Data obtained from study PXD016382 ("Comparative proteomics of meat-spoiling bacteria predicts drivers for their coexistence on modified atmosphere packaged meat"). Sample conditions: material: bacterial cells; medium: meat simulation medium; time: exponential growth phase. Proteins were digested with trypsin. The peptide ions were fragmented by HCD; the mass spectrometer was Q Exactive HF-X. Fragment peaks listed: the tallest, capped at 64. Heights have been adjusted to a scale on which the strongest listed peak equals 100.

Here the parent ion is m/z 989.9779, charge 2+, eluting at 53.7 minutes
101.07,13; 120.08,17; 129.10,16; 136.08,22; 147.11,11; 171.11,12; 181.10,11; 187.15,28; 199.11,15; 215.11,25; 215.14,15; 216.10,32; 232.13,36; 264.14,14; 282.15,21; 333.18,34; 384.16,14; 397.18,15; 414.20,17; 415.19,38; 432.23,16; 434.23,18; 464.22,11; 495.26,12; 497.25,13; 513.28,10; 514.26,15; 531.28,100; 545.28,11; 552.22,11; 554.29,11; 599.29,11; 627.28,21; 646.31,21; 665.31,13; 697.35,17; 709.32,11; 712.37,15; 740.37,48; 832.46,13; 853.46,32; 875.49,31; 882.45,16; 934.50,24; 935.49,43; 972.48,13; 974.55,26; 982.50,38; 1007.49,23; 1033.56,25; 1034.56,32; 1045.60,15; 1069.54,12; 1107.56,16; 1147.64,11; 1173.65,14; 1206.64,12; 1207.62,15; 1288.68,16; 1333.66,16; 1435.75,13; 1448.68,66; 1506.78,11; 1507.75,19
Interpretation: DKGYYILESTYDPTTNV (0.99)
Modifications: none
Theoretical neutral mass: 1977.9208 Da
Cleavages seen: 11 of 16
Stretches of unproven order: D1-Y4, T10-Y11, N16-V17
Marked peaks: 136.08 Imm-Y; 215.11 y2-NH3; 232.13 y2; 333.18 y3; 384.16 internal-GYY; 414.20 internal-PTTN; 415.19 internal-DPTT; 434.23 y4; 464.22 b4; 497.25 internal-GYYI; 513.28 y5-H2O; 514.26 y5-NH3; 531.28 y5; 599.29 a5; 627.28 b5; 646.31 y6; 712.37 a6; 740.37 b6; 853.46 b7; 982.50 b8; 1069.54 b9; 1333.66 b11; 1448.68 b12